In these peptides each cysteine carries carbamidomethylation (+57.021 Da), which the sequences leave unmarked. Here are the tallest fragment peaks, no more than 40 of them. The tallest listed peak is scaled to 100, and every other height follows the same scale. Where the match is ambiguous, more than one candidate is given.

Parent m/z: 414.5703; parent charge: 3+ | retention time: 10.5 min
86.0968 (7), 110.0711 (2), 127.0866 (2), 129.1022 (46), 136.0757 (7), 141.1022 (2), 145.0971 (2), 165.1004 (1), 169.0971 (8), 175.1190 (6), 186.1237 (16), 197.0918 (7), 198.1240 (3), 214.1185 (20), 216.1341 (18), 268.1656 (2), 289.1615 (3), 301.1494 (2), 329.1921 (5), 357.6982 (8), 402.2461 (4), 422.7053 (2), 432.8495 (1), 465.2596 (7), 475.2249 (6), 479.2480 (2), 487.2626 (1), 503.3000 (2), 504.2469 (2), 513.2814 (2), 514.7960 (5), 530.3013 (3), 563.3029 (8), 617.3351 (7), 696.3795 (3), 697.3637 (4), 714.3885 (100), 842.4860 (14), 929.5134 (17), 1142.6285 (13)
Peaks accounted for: 175.12 [y1 +R], 289.16 [y2 +N], 402.25 [y3 +L], 530.30 [y4 +Q], 617.34 [y5 +S], 714.39 [y6 +P], 357.70 [y6++], 842.49 [y7 +K], 929.51 [y8 +S], 465.26 [y8++], 514.80 [y9++ +V], 1142.63 [y10 +N], 214.12 [b2 +VN], 513.28 [y4-NH3], 696.38 [y6-H2O], 697.36 [y6-NH3], 563.30 [y10-NH3++], 197.09 [b2-NH3], 186.12 [a2], 198.12 [internal-SK-H2O], 216.13 [internal-SK], 301.15 [internal-NVS], 86.10 [imm(L/I)]
ID: VNVSKPSQLNR, probability 0.99
Modified residues: none
Molecular formula: C52H92N18O17
Theoretical neutral mass: 1240.6888 Da
Error: +0.2 ppm
Share of listed intensity explained: 75%
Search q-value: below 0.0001
Protein: Midasin (SMACR_08888, A0A8S9A4Y4)
Position in protein: 2475-2485
Taxon: Sordaria macrospora
Measured neutral mass: 1240.689 Da
Order not shown by the fragments: none

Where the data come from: The biological material was derived from Sordaria macrospora. Experimental condition: strain: R19027 (wild type); genotype: wild type; genome: PRJNA391581; material: mycelium; time: 7 days; medium: BMM liquid medium; method: trypsin digestion, pH 8. Enzyme: trypsin.